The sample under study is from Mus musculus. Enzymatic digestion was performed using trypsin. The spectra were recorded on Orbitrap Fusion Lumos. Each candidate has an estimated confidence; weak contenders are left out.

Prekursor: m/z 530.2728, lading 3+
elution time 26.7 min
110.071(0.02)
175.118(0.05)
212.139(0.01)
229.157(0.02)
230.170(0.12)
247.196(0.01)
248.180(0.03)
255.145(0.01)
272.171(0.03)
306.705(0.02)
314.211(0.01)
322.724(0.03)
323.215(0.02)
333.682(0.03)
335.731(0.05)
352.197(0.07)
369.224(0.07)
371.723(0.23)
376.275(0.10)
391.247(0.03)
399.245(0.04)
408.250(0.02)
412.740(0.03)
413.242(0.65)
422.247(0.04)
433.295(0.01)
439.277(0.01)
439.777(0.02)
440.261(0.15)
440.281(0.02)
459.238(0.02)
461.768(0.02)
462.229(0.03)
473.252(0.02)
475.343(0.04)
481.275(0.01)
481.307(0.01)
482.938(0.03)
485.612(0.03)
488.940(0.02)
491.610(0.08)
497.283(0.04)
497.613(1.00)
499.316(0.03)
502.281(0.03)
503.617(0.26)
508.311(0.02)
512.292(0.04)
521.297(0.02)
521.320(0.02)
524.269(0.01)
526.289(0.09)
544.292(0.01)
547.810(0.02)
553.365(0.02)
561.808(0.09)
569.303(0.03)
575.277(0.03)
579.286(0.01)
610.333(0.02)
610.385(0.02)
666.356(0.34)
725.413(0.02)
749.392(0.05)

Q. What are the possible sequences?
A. [TMT6plex]-ARLGDT[Phospho]PEAPPR
Conf.: 0.99

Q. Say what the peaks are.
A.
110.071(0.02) ?
175.118(0.05) y1
212.139(0.01) ?
229.157(0.02) b2^2
230.170(0.12) whole tag
247.196(0.01) ?
248.180(0.03) ?
255.145(0.01) y2-NH3
272.171(0.03) y2
306.705(0.02) ?
314.211(0.01) b4^2
322.724(0.03) ?
323.215(0.02) ?
333.682(0.03) y6^2
335.731(0.05) ?
352.197(0.07) y3-NH3
369.224(0.07) y3
371.723(0.23) b5^2
376.275(0.10) ?
391.247(0.03) ?
399.245(0.04) ?
408.250(0.02) ?
412.740(0.03) ?
413.242(0.65) b6-H3PO4^2
422.247(0.04) y4-H2O
433.295(0.01) ?
439.277(0.01) ?
439.777(0.02) ?
440.261(0.15) y4
440.281(0.02) b2-NH3
459.238(0.02) ?
461.768(0.02) b7-H3PO4^2
462.229(0.03) b6^2
473.252(0.02) ?
475.343(0.04) ?
481.275(0.01) ?
481.307(0.01) ?
482.938(0.03) ?
485.612(0.03) ?
488.940(0.02) ?
491.610(0.08) ?
497.283(0.04) ?
497.613(1.00) parent-H3PO4^3
499.316(0.03) ?
502.281(0.03) ?
503.617(0.26) ?
508.311(0.02) ?
512.292(0.04) ?
521.297(0.02) ?
521.320(0.02) ?
524.269(0.01) parent-H2O^3
526.289(0.09) b8-H3PO4^2
544.292(0.01) ?
547.810(0.02) ?
553.365(0.02) b3-NH3
561.808(0.09) b9-H3PO4^2
569.303(0.03) y5
575.277(0.03) b8^2
579.286(0.01) ?
610.333(0.02) b10-H3PO4^2
610.385(0.02) b4-NH3
666.356(0.34) y6
725.413(0.02) b5-NH3
749.392(0.05) y7-H3PO4

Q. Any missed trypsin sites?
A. 1: after R2.